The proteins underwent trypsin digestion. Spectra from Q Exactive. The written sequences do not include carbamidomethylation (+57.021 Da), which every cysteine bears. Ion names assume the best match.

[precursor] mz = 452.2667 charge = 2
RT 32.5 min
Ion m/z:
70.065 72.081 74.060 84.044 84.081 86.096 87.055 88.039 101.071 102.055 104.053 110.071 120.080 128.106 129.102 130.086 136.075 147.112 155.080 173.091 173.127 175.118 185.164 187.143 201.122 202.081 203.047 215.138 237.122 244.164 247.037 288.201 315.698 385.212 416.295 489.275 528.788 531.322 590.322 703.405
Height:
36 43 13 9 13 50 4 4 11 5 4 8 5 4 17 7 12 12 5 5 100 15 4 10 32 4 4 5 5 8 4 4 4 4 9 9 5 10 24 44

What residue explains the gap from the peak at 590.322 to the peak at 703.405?
Gap: 113.083 | Match: leucine or isoleucine (L/I) | Residue mass: 113.084

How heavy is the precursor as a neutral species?
The neutral mass is 902.519 Da, from (m/z − 1.00728) × 2.

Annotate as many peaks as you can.
72.081 is imm. V, 74.060 is a1, 86.096 is imm. L/I, 87.055 is imm. N, 173.127 is a2, 175.118 is y1, 187.143 is int LT-CO, 201.122 is b2, 215.138 is int LT, 489.275 is y4, 590.322 is y5, 703.405 is y6

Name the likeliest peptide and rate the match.
* TVLTNVTR, probability 98%

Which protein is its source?
Valine--tRNA ligase (VARS1, A0A671YKS2), residues 174 to 181.

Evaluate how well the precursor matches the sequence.
Error in ppm: +0.4 (calculated m/z 452.2665).

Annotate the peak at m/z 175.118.
Peak at m/z 175.118, assigned y1: the last residue (R), charge 1+.

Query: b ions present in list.
b2.